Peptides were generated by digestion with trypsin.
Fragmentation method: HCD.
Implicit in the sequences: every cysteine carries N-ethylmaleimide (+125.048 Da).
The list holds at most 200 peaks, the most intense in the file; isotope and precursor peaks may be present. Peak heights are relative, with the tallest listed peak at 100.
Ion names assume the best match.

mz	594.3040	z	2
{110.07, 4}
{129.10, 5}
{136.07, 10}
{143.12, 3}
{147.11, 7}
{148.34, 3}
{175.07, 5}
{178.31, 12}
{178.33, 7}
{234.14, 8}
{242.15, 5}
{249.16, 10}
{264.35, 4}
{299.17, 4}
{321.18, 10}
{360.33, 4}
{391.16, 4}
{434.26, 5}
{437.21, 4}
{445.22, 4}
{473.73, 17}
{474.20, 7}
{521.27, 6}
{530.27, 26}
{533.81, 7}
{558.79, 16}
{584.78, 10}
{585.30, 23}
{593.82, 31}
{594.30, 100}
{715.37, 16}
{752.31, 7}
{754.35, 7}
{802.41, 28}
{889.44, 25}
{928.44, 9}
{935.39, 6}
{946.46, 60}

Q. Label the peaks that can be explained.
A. y1 +K 147.11; y2 +S 234.14; y3 +S 321.18; y4 +L 434.26; y7 +SGH 715.37; y8 +S 802.41; y9 +S 889.44; y9^2 445.22; y10 +G 946.46; y10^2 473.73; y11^2 +L 530.27; y12^2 +G 558.79; b3 +AGL 242.15; b4 +G 299.17; b9 754.35; y1-H2O 129.10; y10-H2O 928.44; y11-H2O^2 521.27; precursor-H2O^2 585.30; precursor^2 594.30; internal SS 175.07; immonium H 110.07

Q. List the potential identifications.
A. AGLGSSSGHLSSK, 99%

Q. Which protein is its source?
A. BY PROTMAP: gi|342321625|gb|EGU13558.1| Actin binding protein [Rhodotorula glutinis ATCC 204091] (FGENESH: predicted gene_8.66, A0A0K3CIP5, Rhodotorula toruloides), residues 54 to 66; the same sequence is also encoded elsewhere (other genes: 1).

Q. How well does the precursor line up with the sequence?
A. Expected m/z 594.3044; deviation -0.6 ppm.